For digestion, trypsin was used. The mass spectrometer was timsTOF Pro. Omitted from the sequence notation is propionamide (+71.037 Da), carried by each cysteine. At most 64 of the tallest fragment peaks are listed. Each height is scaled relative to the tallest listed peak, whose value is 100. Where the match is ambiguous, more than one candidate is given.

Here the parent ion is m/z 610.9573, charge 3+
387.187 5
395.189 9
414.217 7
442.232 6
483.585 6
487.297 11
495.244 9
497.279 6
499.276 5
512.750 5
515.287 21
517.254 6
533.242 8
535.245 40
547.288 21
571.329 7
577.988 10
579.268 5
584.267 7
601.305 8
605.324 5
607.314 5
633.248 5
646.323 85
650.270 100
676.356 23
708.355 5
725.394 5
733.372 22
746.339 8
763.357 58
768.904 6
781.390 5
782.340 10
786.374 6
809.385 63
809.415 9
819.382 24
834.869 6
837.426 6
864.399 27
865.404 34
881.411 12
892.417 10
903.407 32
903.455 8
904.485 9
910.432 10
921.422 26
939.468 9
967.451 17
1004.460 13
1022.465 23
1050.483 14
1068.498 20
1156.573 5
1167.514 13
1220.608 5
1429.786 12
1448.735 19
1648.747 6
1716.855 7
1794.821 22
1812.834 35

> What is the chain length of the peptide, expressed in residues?
Residue count: 15.

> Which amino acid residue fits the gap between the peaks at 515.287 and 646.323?
The two peaks differ by 131.036; this matches methionine (M), residue mass 131.040.

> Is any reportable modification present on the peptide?
None to report.

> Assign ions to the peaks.
535.245 y3, 650.270 y4, 763.357 y5, 864.399 y6, 921.422 y7, 1022.465 y8, 515.287 b5, 646.323 b6, 809.385 b7, 910.432 b8, 967.451 b9, 1068.498 b10, 633.248 y4-NH3, 746.339 y5-NH3, 903.407 y7-H2O, 1004.460 y8-H2O, 1167.514 y9-H2O, 584.267 y9-H2O++, 497.279 b5-H2O, 892.417 b8-H2O, 1050.483 b10-H2O, 781.390 a7, 387.187 internal GTDI

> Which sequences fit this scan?
* KGTDIMYTGTLDCWR (prob. 0.99)

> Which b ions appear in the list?
b5, b6, b7, b8, b9 and b10.

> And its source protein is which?
ADP/ATP translocase 2 (SLC25A5, P05141), residues 245 to 259.

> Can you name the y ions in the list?
y3, y4, y5, y6, y7 and y8.

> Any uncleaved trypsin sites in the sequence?
1, C-terminal to K1.